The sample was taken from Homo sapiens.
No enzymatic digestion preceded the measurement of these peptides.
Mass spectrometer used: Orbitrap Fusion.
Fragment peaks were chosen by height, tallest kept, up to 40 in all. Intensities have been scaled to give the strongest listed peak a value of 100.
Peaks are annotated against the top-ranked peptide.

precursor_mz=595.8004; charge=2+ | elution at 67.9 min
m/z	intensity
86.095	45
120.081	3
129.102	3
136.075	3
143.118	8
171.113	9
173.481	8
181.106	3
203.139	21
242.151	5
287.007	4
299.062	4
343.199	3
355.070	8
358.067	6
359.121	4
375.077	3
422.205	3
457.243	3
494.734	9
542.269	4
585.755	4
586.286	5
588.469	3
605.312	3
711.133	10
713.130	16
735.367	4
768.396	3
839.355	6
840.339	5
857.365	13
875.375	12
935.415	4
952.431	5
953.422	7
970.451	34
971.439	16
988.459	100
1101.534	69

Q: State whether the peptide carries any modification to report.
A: No, none to report.

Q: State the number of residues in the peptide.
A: 12 residues.

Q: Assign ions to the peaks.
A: y2 +LA (203.14), y6 (605.31), b2 +GL (171.11), b3 +A (242.15), b4 +T (343.20), b5 +N (457.24), b6 +E (586.29), b9 +DSS (875.38), b10 +L (988.46), b11 +L (1101.53), b9-H2O (857.37), b10-H2O (970.45), b10-NH3 (971.44), a2 (143.12), internal-NED (359.12), imm L/I (86.10)

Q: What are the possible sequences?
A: GLATNEDSSLLA
P(correct): 99%

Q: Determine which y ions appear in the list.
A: y2 and y6.